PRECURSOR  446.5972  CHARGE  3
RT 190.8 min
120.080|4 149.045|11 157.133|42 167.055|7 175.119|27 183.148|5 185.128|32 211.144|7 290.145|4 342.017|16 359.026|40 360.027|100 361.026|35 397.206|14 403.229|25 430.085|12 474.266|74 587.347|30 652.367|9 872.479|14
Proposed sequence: ALAPLGEVIALDR
Match confidence: 0.99
Theoretical neutral mass: 1336.7715 Da; Cleavages seen: 8 of 12; Protein: dTDP-4-dehydrorhamnose reductase (rfbD, Q88LZ2); Residues: 19-31; Protein's organism: Pseudomonas putida; Measured neutral mass: 1336.770 Da; Residues whose order the peaks leave open: A1-L2, A3-L5, G6-E7
Ion assignments:
157.133  a2
175.119  y1
183.148  internal-PL-CO
185.128  b2
211.144  internal-PL
290.145  y2
397.206  internal-PLGE
403.229  y3
474.266  y4
587.347  y5
652.367  b7
872.479  y8

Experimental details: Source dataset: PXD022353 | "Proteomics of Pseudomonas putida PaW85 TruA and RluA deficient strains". Origin (species): Pseudomonas putida KT2440. The sample: strain: PaW85 (KT2440 isogenic); material: whole cells; genotype: truA deletion; medium: M9 glucose + casamino acids; time: mid-log phase. The sample was digested using trypsin. Acquisition was done on LTQ Orbitrap XL.